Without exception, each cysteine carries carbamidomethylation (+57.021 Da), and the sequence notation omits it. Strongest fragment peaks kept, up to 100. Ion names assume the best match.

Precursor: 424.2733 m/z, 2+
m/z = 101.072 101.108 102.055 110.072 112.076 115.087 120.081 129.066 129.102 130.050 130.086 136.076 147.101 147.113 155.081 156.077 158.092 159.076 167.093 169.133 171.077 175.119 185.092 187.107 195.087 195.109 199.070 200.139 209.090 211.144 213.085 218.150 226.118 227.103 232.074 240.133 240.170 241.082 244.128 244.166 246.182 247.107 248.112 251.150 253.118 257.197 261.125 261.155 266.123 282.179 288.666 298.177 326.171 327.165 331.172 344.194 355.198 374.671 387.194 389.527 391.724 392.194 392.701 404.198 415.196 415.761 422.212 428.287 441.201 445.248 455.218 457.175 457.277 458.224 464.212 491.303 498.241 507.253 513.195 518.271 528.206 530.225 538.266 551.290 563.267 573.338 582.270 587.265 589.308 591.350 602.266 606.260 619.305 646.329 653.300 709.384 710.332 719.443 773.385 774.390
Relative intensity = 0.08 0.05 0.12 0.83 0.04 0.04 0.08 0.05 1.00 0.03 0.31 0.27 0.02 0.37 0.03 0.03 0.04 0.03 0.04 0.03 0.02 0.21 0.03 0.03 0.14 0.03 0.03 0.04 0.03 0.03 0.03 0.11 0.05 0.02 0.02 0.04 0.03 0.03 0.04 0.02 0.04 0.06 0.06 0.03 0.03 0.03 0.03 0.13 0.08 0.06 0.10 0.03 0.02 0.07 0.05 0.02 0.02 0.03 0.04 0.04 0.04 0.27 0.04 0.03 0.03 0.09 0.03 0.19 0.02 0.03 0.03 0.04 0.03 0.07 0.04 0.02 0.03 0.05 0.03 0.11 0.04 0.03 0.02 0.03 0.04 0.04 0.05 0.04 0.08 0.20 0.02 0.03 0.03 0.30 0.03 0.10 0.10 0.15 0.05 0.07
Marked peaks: 147.113 y1, 218.150 y2, 428.287 y4, 591.350 y5, 719.443 y6, 257.197 b2, 129.102 y1-H2O, 130.086 y1-NH3, 200.139 y2-H2O, 240.170 b2-NH3, 101.108 a1, 415.761 p-NH3++, 282.179 internal-PLA, 136.076 imm Y
Matches:
- KKYPLAK | highly likely
Modifications: none; Error: -0.8 ppm; Share of listed intensity explained: 36%; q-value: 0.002; From protein: Solute carrier family 35 member B1 (Slc35b1, P97858); Organism: Mus musculus; Precursor neutral mass: 846.532 Da

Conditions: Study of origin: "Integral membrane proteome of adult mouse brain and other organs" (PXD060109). The specimen is from Mus musculus. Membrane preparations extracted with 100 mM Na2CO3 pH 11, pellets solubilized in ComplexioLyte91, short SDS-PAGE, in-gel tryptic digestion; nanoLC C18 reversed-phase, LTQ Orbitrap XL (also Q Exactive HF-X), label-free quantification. Sample conditions: genotype: wild type; material: intestine; extract: integral membrane fraction (carbonate-extracted); time: adult. Protease used: trypsin.